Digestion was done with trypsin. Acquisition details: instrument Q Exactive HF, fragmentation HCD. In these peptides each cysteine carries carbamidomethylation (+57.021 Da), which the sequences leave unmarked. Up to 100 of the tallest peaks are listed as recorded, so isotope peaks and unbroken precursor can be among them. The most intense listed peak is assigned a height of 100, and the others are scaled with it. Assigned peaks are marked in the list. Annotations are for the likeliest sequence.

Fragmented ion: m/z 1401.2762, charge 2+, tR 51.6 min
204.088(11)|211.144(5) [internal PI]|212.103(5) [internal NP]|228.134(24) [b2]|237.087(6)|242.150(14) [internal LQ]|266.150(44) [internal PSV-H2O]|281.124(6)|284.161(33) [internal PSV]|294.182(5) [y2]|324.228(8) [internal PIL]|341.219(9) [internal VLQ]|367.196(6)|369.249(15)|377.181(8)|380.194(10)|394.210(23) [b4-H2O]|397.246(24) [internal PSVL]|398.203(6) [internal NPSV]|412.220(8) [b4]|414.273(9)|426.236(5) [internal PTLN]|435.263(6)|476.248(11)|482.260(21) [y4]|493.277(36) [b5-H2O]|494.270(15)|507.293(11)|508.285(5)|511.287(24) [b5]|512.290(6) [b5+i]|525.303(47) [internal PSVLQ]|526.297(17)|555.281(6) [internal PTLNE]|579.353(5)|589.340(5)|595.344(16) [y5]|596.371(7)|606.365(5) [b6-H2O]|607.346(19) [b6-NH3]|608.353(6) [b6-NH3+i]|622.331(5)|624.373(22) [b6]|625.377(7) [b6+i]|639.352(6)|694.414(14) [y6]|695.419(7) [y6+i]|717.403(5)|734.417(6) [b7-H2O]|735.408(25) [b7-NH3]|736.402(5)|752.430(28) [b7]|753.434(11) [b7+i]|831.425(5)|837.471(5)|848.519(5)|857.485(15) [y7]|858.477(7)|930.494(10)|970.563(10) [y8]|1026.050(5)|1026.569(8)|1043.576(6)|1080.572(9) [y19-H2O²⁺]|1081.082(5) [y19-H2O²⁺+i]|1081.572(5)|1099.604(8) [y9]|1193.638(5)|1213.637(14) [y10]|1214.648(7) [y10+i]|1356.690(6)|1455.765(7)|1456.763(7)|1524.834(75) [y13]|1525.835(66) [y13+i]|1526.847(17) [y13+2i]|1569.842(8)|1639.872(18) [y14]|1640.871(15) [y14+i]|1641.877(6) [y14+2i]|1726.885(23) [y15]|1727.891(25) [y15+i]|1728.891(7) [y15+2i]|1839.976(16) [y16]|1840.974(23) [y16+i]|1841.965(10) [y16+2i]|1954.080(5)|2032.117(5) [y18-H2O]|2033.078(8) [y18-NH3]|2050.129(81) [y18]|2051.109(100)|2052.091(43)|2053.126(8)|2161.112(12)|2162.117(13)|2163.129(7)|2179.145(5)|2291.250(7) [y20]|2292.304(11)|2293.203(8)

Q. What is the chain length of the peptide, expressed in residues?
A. 25 residues.

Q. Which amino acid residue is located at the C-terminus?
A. It is lysine (K).

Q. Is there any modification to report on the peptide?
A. No modification to report.

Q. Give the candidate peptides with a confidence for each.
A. LNPSVLQPILSDPTLNELYVISTFK
Confidence in the match: very high

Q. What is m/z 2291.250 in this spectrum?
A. Peak at m/z 2291.250, assigned y20: the last 20 residues (LQPILSDPTLNELYVISTFK), charge 1+.

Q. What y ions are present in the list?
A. y2, y4, y5, y6, y7, y8, y9, y10, y13, y14, y15, y16, y18 and y20.

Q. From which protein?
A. Thrombospondin-4 (THBS4, A0A8D1EN72), residues 63 to 87 (shared; other genes: 1).

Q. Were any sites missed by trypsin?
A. Missed sites: 0.